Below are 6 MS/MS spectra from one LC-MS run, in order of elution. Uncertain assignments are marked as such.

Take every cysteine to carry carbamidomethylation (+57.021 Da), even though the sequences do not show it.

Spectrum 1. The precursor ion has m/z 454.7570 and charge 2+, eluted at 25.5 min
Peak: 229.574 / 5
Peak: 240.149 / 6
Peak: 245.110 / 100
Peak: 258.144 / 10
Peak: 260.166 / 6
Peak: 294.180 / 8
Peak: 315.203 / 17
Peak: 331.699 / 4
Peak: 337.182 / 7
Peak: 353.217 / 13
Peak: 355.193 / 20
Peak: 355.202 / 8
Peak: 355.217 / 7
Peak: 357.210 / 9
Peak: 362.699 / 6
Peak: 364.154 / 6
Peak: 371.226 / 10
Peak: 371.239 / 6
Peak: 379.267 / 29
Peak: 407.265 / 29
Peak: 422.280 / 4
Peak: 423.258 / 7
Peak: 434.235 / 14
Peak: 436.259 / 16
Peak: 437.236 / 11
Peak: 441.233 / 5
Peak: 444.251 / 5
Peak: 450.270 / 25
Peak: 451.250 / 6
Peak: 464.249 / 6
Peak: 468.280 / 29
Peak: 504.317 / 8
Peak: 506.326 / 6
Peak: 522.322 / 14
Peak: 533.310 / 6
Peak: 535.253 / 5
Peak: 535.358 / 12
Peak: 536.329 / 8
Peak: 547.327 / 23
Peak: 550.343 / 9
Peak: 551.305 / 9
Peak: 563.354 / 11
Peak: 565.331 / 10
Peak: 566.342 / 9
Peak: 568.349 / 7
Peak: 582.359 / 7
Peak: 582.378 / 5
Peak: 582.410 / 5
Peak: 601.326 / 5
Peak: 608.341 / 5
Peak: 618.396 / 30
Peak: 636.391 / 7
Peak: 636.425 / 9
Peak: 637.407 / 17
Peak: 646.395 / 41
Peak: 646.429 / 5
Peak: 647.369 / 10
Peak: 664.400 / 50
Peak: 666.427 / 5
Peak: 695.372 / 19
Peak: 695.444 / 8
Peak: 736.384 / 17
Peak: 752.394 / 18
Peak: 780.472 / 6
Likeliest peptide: EKPLPVPE [strong]
Backbone bonds with an ion: 5 of 7
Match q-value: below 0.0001
Peak labels:
Peak: 229.574 / 5 = none
Peak: 240.149 / 6 = none
Peak: 245.110 / 100 = y2
Peak: 258.144 / 10 = b2
Peak: 260.166 / 6 = none
Peak: 294.180 / 8 = int PVP
Peak: 315.203 / 17 = none
Peak: 331.699 / 4 = none
Peak: 337.182 / 7 = b3-H2O
Peak: 353.217 / 13 = none
Peak: 355.193 / 20 = b3
Peak: 355.202 / 8 = none
Peak: 355.217 / 7 = none
Peak: 357.210 / 9 = none
Peak: 362.699 / 6 = none
Peak: 364.154 / 6 = none
Peak: 371.226 / 10 = none
Peak: 371.239 / 6 = none
Peak: 379.267 / 29 = none
Peak: 407.265 / 29 = int PLPV
Peak: 422.280 / 4 = none
Peak: 423.258 / 7 = none
Peak: 434.235 / 14 = none
Peak: 436.259 / 16 = none
Peak: 437.236 / 11 = none
Peak: 441.233 / 5 = y4
Peak: 444.251 / 5 = none
Peak: 450.270 / 25 = b4-H2O
Peak: 451.250 / 6 = b4-NH3
Peak: 464.249 / 6 = none
Peak: 468.280 / 29 = b4
Peak: 504.317 / 8 = int PLPVP
Peak: 506.326 / 6 = none
Peak: 522.322 / 14 = none
Peak: 533.310 / 6 = none
Peak: 535.253 / 5 = none
Peak: 535.358 / 12 = none
Peak: 536.329 / 8 = none
Peak: 547.327 / 23 = b5-H2O
Peak: 550.343 / 9 = none
Peak: 551.305 / 9 = none
Peak: 563.354 / 11 = none
Peak: 565.331 / 10 = b5
Peak: 566.342 / 9 = none
Peak: 568.349 / 7 = none
Peak: 582.359 / 7 = none
Peak: 582.378 / 5 = none
Peak: 582.410 / 5 = none
Peak: 601.326 / 5 = none
Peak: 608.341 / 5 = none
Peak: 618.396 / 30 = none
Peak: 636.391 / 7 = none
Peak: 636.425 / 9 = none
Peak: 637.407 / 17 = none
Peak: 646.395 / 41 = b6-H2O
Peak: 646.429 / 5 = none
Peak: 647.369 / 10 = b6-NH3
Peak: 664.400 / 50 = b6
Peak: 666.427 / 5 = none
Peak: 695.372 / 19 = none
Peak: 695.444 / 8 = none
Peak: 736.384 / 17 = none
Peak: 752.394 / 18 = none
Peak: 780.472 / 6 = none

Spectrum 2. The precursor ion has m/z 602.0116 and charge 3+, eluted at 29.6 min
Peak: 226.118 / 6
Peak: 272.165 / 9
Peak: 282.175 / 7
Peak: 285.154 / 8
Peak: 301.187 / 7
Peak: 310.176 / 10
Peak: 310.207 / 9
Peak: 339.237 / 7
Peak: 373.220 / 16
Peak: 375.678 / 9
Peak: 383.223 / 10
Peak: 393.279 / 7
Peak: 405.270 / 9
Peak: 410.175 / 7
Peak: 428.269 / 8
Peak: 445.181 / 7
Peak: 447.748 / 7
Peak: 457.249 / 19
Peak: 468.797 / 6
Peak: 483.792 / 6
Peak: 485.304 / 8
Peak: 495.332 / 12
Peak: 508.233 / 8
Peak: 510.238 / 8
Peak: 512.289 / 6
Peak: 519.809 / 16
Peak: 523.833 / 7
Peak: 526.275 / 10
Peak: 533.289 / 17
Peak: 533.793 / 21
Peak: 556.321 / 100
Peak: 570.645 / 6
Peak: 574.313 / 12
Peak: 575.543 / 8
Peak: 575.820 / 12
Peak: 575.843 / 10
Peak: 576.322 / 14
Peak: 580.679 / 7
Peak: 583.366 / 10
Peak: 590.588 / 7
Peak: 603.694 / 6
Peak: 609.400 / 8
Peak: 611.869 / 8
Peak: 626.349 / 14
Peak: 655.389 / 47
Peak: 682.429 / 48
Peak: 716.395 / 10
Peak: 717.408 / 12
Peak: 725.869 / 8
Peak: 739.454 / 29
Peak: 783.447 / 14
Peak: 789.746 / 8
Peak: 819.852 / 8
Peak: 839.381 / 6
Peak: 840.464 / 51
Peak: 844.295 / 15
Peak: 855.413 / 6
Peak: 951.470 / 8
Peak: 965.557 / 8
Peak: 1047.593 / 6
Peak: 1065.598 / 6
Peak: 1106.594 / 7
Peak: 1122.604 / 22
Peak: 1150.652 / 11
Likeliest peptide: MLKPLVGPQGQVVANPR [very strong]
Backbone bonds with an ion: 9 of 16
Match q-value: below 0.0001
Peak labels:
Peak: 226.118 / 6 = int PQ
Peak: 272.165 / 9 = none
Peak: 282.175 / 7 = none
Peak: 285.154 / 8 = int GQV
Peak: 301.187 / 7 = none
Peak: 310.176 / 10 = none
Peak: 310.207 / 9 = none
Peak: 339.237 / 7 = int LKP
Peak: 373.220 / 16 = b3
Peak: 375.678 / 9 = none
Peak: 383.223 / 10 = none
Peak: 393.279 / 7 = none
Peak: 405.270 / 9 = none
Peak: 410.175 / 7 = none
Peak: 428.269 / 8 = none
Peak: 445.181 / 7 = none
Peak: 447.748 / 7 = none
Peak: 457.249 / 19 = y4
Peak: 468.797 / 6 = none
Peak: 483.792 / 6 = none
Peak: 485.304 / 8 = none
Peak: 495.332 / 12 = none
Peak: 508.233 / 8 = none
Peak: 510.238 / 8 = none
Peak: 512.289 / 6 = none
Peak: 519.809 / 16 = none
Peak: 523.833 / 7 = none
Peak: 526.275 / 10 = none
Peak: 533.289 / 17 = y10^2
Peak: 533.793 / 21 = y10^2 iso1
Peak: 556.321 / 100 = y5
Peak: 570.645 / 6 = none
Peak: 574.313 / 12 = none
Peak: 575.543 / 8 = none
Peak: 575.820 / 12 = none
Peak: 575.843 / 10 = none
Peak: 576.322 / 14 = none
Peak: 580.679 / 7 = none
Peak: 583.366 / 10 = b5
Peak: 590.588 / 7 = none
Peak: 603.694 / 6 = none
Peak: 609.400 / 8 = none
Peak: 611.869 / 8 = none
Peak: 626.349 / 14 = none
Peak: 655.389 / 47 = y6
Peak: 682.429 / 48 = b6
Peak: 716.395 / 10 = y14^2
Peak: 717.408 / 12 = none
Peak: 725.869 / 8 = none
Peak: 739.454 / 29 = b7
Peak: 783.447 / 14 = y7
Peak: 789.746 / 8 = none
Peak: 819.852 / 8 = none
Peak: 839.381 / 6 = none
Peak: 840.464 / 51 = y8
Peak: 844.295 / 15 = none
Peak: 855.413 / 6 = none
Peak: 951.470 / 8 = none
Peak: 965.557 / 8 = none
Peak: 1047.593 / 6 = none
Peak: 1065.598 / 6 = y10
Peak: 1106.594 / 7 = none
Peak: 1122.604 / 22 = y11
Peak: 1150.652 / 11 = none

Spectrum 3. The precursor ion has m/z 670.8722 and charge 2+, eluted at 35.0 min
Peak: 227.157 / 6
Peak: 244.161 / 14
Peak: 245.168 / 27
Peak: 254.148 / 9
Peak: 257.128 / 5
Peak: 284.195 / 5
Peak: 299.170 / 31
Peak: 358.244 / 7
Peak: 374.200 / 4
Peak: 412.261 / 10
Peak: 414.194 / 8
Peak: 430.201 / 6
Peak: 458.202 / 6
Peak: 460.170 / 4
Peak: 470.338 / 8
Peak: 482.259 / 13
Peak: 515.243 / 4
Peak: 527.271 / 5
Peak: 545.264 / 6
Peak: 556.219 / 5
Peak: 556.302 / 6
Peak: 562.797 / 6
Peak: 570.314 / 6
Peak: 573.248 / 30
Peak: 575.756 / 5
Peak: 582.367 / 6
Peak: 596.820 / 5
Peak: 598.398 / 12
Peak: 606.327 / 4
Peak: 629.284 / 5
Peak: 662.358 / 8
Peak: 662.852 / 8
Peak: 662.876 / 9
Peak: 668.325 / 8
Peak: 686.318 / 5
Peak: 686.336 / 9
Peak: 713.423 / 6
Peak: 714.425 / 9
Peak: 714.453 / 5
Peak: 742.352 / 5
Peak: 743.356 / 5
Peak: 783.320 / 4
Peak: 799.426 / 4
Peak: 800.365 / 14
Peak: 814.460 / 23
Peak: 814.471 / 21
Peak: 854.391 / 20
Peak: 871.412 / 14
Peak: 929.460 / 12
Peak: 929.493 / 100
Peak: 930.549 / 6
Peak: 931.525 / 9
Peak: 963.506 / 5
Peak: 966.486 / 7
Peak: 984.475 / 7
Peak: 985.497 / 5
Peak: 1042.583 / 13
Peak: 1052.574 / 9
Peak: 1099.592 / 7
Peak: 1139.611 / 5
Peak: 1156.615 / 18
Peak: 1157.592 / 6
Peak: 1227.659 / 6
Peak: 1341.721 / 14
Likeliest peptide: LANIDTDQIIPK [very strong]
Backbone bonds with an ion: 9 of 11
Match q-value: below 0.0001
Peak labels:
Peak: 227.157 / 6 = none
Peak: 244.161 / 14 = y2
Peak: 245.168 / 27 = none
Peak: 254.148 / 9 = none
Peak: 257.128 / 5 = none
Peak: 284.195 / 5 = none
Peak: 299.170 / 31 = b3
Peak: 358.244 / 7 = none
Peak: 374.200 / 4 = none
Peak: 412.261 / 10 = b4
Peak: 414.194 / 8 = none
Peak: 430.201 / 6 = none
Peak: 458.202 / 6 = none
Peak: 460.170 / 4 = int DTDQ
Peak: 470.338 / 8 = y4
Peak: 482.259 / 13 = none
Peak: 515.243 / 4 = none
Peak: 527.271 / 5 = none
Peak: 545.264 / 6 = none
Peak: 556.219 / 5 = none
Peak: 556.302 / 6 = none
Peak: 562.797 / 6 = none
Peak: 570.314 / 6 = none
Peak: 573.248 / 30 = none
Peak: 575.756 / 5 = none
Peak: 582.367 / 6 = none
Peak: 596.820 / 5 = none
Peak: 598.398 / 12 = y5
Peak: 606.327 / 4 = none
Peak: 629.284 / 5 = none
Peak: 662.358 / 8 = prec-NH3^2
Peak: 662.852 / 8 = none
Peak: 662.876 / 9 = none
Peak: 668.325 / 8 = none
Peak: 686.318 / 5 = none
Peak: 686.336 / 9 = none
Peak: 713.423 / 6 = y6
Peak: 714.425 / 9 = none
Peak: 714.453 / 5 = none
Peak: 742.352 / 5 = none
Peak: 743.356 / 5 = b7
Peak: 783.320 / 4 = none
Peak: 799.426 / 4 = none
Peak: 800.365 / 14 = none
Peak: 814.460 / 23 = none
Peak: 814.471 / 21 = y7
Peak: 854.391 / 20 = b8-NH3
Peak: 871.412 / 14 = b8
Peak: 929.460 / 12 = none
Peak: 929.493 / 100 = y8
Peak: 930.549 / 6 = none
Peak: 931.525 / 9 = none
Peak: 963.506 / 5 = none
Peak: 966.486 / 7 = b9-H2O
Peak: 984.475 / 7 = none
Peak: 985.497 / 5 = none
Peak: 1042.583 / 13 = y9
Peak: 1052.574 / 9 = none
Peak: 1099.592 / 7 = none
Peak: 1139.611 / 5 = y10-NH3
Peak: 1156.615 / 18 = y10
Peak: 1157.592 / 6 = none
Peak: 1227.659 / 6 = y11
Peak: 1341.721 / 14 = none

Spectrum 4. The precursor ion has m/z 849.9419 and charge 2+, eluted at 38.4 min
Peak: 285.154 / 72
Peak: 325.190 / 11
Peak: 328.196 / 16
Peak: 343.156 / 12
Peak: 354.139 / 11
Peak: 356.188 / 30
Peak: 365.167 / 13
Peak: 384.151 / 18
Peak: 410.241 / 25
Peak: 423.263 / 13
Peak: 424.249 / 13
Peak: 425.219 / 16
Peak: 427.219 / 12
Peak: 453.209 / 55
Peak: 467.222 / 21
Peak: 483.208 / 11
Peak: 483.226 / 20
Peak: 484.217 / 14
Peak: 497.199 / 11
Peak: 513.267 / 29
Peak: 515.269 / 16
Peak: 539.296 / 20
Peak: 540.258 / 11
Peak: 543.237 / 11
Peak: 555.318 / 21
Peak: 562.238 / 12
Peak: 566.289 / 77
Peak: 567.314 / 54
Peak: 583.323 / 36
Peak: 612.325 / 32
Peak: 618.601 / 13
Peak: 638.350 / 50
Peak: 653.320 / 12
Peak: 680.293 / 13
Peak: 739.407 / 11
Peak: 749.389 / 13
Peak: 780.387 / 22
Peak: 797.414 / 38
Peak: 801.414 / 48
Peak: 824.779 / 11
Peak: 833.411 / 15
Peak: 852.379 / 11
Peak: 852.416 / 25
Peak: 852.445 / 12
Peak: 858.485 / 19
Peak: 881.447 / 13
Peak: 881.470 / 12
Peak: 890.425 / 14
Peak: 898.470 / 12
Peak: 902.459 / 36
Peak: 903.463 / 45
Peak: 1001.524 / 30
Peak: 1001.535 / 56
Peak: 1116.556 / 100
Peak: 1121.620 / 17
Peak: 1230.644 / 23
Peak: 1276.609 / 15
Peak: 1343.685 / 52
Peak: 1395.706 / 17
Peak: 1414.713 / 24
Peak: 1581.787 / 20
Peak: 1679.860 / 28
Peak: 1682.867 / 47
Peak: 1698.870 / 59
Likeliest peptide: GQVANLDVTYAGSYLK [very strong]
Backbone bonds with an ion: 9 of 15
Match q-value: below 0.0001
Peak labels:
Peak: 285.154 / 72 = b3
Peak: 325.190 / 11 = none
Peak: 328.196 / 16 = a4
Peak: 343.156 / 12 = none
Peak: 354.139 / 11 = none
Peak: 356.188 / 30 = b4
Peak: 365.167 / 13 = none
Peak: 384.151 / 18 = none
Peak: 410.241 / 25 = none
Peak: 423.263 / 13 = y3
Peak: 424.249 / 13 = none
Peak: 425.219 / 16 = none
Peak: 427.219 / 12 = none
Peak: 453.209 / 55 = b5-NH3
Peak: 467.222 / 21 = none
Peak: 483.208 / 11 = none
Peak: 483.226 / 20 = none
Peak: 484.217 / 14 = none
Peak: 497.199 / 11 = none
Peak: 513.267 / 29 = none
Peak: 515.269 / 16 = none
Peak: 539.296 / 20 = none
Peak: 540.258 / 11 = none
Peak: 543.237 / 11 = none
Peak: 555.318 / 21 = none
Peak: 562.238 / 12 = none
Peak: 566.289 / 77 = b6-NH3
Peak: 567.314 / 54 = y5
Peak: 583.323 / 36 = b6
Peak: 612.325 / 32 = none
Peak: 618.601 / 13 = none
Peak: 638.350 / 50 = y6
Peak: 653.320 / 12 = none
Peak: 680.293 / 13 = none
Peak: 739.407 / 11 = none
Peak: 749.389 / 13 = none
Peak: 780.387 / 22 = b8-NH3
Peak: 797.414 / 38 = b8
Peak: 801.414 / 48 = y7
Peak: 824.779 / 11 = none
Peak: 833.411 / 15 = none
Peak: 852.379 / 11 = none
Peak: 852.416 / 25 = none
Peak: 852.445 / 12 = none
Peak: 858.485 / 19 = none
Peak: 881.447 / 13 = b9-NH3
Peak: 881.470 / 12 = none
Peak: 890.425 / 14 = none
Peak: 898.470 / 12 = b9
Peak: 902.459 / 36 = y8
Peak: 903.463 / 45 = none
Peak: 1001.524 / 30 = none
Peak: 1001.535 / 56 = y9
Peak: 1116.556 / 100 = y10
Peak: 1121.620 / 17 = none
Peak: 1230.644 / 23 = none
Peak: 1276.609 / 15 = b13
Peak: 1343.685 / 52 = y12
Peak: 1395.706 / 17 = none
Peak: 1414.713 / 24 = y13
Peak: 1581.787 / 20 = none
Peak: 1679.860 / 28 = none
Peak: 1682.867 / 47 = none
Peak: 1698.870 / 59 = prec

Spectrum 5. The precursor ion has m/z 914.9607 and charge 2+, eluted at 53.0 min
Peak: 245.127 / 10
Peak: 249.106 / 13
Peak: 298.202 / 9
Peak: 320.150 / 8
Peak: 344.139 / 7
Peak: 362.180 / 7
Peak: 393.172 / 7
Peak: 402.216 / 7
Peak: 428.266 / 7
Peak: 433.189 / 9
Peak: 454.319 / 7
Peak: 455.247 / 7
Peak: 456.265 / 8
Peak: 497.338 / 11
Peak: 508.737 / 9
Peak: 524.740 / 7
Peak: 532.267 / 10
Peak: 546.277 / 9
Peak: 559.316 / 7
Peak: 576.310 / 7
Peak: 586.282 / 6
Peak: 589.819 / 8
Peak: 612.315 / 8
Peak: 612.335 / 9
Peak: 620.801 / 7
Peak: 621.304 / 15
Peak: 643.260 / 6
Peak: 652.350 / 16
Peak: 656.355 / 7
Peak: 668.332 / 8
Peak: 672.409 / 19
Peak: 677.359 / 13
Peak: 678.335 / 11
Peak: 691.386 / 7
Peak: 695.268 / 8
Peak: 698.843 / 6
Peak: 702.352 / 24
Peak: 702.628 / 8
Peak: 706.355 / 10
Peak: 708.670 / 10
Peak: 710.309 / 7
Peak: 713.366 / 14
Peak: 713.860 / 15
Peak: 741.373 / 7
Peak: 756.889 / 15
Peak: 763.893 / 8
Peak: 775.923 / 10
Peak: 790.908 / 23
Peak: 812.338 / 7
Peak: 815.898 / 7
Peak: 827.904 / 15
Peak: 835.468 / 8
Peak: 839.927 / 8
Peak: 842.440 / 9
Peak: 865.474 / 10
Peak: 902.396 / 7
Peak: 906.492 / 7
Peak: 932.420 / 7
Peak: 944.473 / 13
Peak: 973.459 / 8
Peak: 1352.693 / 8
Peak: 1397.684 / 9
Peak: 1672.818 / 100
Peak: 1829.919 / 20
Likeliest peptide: GVPFMGICVGHQLLATE [very weak]
Peak labels:
Peak: 245.127 / 10 = none
Peak: 249.106 / 13 = y2
Peak: 298.202 / 9 = none
Peak: 320.150 / 8 = y3
Peak: 344.139 / 7 = none
Peak: 362.180 / 7 = none
Peak: 393.172 / 7 = none
Peak: 402.216 / 7 = none
Peak: 428.266 / 7 = none
Peak: 433.189 / 9 = int PFMG
Peak: 454.319 / 7 = none
Peak: 455.247 / 7 = none
Peak: 456.265 / 8 = none
Peak: 497.338 / 11 = none
Peak: 508.737 / 9 = none
Peak: 524.740 / 7 = none
Peak: 532.267 / 10 = b5
Peak: 546.277 / 9 = int PFMGI
Peak: 559.316 / 7 = none
Peak: 576.310 / 7 = none
Peak: 586.282 / 6 = none
Peak: 589.819 / 8 = none
Peak: 612.315 / 8 = y11-NH3^2
Peak: 612.335 / 9 = none
Peak: 620.801 / 7 = none
Peak: 621.304 / 15 = none
Peak: 643.260 / 6 = none
Peak: 652.350 / 16 = none
Peak: 656.355 / 7 = y6-H2O
Peak: 668.332 / 8 = none
Peak: 672.409 / 19 = none
Peak: 677.359 / 13 = none
Peak: 678.335 / 11 = none
Peak: 691.386 / 7 = none
Peak: 695.268 / 8 = none
Peak: 698.843 / 6 = b13^2
Peak: 702.352 / 24 = b7
Peak: 702.628 / 8 = none
Peak: 706.355 / 10 = none
Peak: 708.670 / 10 = none
Peak: 710.309 / 7 = none
Peak: 713.366 / 14 = none
Peak: 713.860 / 15 = none
Peak: 741.373 / 7 = none
Peak: 756.889 / 15 = none
Peak: 763.893 / 8 = none
Peak: 775.923 / 10 = none
Peak: 790.908 / 23 = b15^2
Peak: 812.338 / 7 = none
Peak: 815.898 / 7 = none
Peak: 827.904 / 15 = y15-H2O^2
Peak: 835.468 / 8 = none
Peak: 839.927 / 8 = none
Peak: 842.440 / 9 = none
Peak: 865.474 / 10 = none
Peak: 902.396 / 7 = none
Peak: 906.492 / 7 = none
Peak: 932.420 / 7 = none
Peak: 944.473 / 13 = none
Peak: 973.459 / 8 = none
Peak: 1352.693 / 8 = none
Peak: 1397.684 / 9 = none
Peak: 1672.818 / 100 = y15
Peak: 1829.919 / 20 = none

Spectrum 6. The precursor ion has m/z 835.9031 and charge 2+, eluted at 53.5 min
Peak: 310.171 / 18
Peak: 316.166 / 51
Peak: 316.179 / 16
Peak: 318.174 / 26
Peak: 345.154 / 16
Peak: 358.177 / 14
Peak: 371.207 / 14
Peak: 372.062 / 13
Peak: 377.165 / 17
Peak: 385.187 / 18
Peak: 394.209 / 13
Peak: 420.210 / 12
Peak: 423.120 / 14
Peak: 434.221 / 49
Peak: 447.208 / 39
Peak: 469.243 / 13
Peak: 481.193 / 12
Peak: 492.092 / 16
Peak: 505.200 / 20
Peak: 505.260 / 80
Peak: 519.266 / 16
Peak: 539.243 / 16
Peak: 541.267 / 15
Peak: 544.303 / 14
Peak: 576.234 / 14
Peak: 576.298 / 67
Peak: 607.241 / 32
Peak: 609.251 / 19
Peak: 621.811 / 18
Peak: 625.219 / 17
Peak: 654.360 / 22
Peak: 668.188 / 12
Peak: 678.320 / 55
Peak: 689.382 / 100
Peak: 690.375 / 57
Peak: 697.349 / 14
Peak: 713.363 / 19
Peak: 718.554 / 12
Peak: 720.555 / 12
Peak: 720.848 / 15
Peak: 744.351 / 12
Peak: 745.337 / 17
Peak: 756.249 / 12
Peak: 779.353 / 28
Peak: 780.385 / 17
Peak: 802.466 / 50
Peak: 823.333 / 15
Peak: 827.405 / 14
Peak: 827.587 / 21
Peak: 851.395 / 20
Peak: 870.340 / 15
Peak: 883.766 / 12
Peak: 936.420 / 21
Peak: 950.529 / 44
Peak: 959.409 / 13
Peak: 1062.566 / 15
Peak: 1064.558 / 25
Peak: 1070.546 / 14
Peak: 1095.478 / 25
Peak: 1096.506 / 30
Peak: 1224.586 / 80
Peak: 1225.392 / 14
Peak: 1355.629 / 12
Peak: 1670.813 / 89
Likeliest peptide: LAMMCDFILAADTAK [very strong]
Backbone bonds with an ion: 9 of 14
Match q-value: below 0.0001
Peak labels:
Peak: 310.171 / 18 = none
Peak: 316.166 / 51 = b3
Peak: 316.179 / 16 = none
Peak: 318.174 / 26 = none
Peak: 345.154 / 16 = none
Peak: 358.177 / 14 = none
Peak: 371.207 / 14 = none
Peak: 372.062 / 13 = none
Peak: 377.165 / 17 = none
Peak: 385.187 / 18 = none
Peak: 394.209 / 13 = none
Peak: 420.210 / 12 = none
Peak: 423.120 / 14 = int MMC
Peak: 434.221 / 49 = y4
Peak: 447.208 / 39 = b4
Peak: 469.243 / 13 = none
Peak: 481.193 / 12 = none
Peak: 492.092 / 16 = none
Peak: 505.200 / 20 = none
Peak: 505.260 / 80 = y5
Peak: 519.266 / 16 = none
Peak: 539.243 / 16 = none
Peak: 541.267 / 15 = none
Peak: 544.303 / 14 = none
Peak: 576.234 / 14 = none
Peak: 576.298 / 67 = y6
Peak: 607.241 / 32 = b5
Peak: 609.251 / 19 = none
Peak: 621.811 / 18 = none
Peak: 625.219 / 17 = none
Peak: 654.360 / 22 = none
Peak: 668.188 / 12 = none
Peak: 678.320 / 55 = y12^2
Peak: 689.382 / 100 = y7
Peak: 690.375 / 57 = none
Peak: 697.349 / 14 = none
Peak: 713.363 / 19 = none
Peak: 718.554 / 12 = none
Peak: 720.555 / 12 = none
Peak: 720.848 / 15 = none
Peak: 744.351 / 12 = none
Peak: 745.337 / 17 = none
Peak: 756.249 / 12 = none
Peak: 779.353 / 28 = y14^2
Peak: 780.385 / 17 = none
Peak: 802.466 / 50 = y8
Peak: 823.333 / 15 = none
Peak: 827.405 / 14 = none
Peak: 827.587 / 21 = none
Peak: 851.395 / 20 = none
Peak: 870.340 / 15 = none
Peak: 883.766 / 12 = none
Peak: 936.420 / 21 = none
Peak: 950.529 / 44 = none
Peak: 959.409 / 13 = none
Peak: 1062.566 / 15 = none
Peak: 1064.558 / 25 = y10
Peak: 1070.546 / 14 = none
Peak: 1095.478 / 25 = none
Peak: 1096.506 / 30 = none
Peak: 1224.586 / 80 = y11
Peak: 1225.392 / 14 = none
Peak: 1355.629 / 12 = y12
Peak: 1670.813 / 89 = none

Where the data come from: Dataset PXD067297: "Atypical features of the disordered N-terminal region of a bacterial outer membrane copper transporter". The sample originates from Caulobacter vibrioides NA1000. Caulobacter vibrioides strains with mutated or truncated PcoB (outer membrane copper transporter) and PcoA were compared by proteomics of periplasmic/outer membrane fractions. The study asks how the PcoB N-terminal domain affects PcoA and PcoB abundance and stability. Recorded for this sample: strain: NA1000; medium: PYE. The peptides come from proteins digested with trypsin. Source instrument: timsTOF Pro.